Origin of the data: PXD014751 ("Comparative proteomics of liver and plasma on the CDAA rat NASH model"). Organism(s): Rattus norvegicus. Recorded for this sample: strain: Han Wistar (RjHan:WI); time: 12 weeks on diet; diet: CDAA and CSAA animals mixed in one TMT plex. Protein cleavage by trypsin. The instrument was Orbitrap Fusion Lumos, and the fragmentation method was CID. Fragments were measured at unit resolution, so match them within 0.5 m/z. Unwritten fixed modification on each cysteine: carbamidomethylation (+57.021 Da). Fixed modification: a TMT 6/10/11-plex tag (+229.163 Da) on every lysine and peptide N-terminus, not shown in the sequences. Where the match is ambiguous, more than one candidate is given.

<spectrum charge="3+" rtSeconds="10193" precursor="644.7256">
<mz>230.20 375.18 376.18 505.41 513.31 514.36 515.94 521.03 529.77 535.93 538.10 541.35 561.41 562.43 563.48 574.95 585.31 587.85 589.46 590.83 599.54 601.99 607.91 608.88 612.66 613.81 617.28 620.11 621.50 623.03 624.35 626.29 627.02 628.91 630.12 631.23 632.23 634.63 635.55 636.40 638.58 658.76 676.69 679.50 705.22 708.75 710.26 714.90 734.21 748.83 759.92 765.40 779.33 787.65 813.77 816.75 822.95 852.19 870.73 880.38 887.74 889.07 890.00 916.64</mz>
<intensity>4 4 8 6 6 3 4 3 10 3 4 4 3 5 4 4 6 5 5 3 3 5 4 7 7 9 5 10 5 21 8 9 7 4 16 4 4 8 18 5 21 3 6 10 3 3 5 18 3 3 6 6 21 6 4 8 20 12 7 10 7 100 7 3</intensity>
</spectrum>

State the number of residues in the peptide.
13 residues long.

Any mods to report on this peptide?
Nope.

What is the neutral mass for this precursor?
1931.155 Da, the result of (m/z minus 1.00728) times 3.

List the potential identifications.
ALVSTKWLAESIR [0.99]

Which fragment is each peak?
375.18 y3, 759.92 y11++, 816.75 y12++, 513.31 b3, 529.77 b6++, 623.03 b7++, 679.50 b8++, 714.90 b9++, 779.33 b10++, 822.95 b11++, 613.81 b7-H2O++

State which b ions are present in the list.
b3, b6, b7, b8, b9, b10 and b11.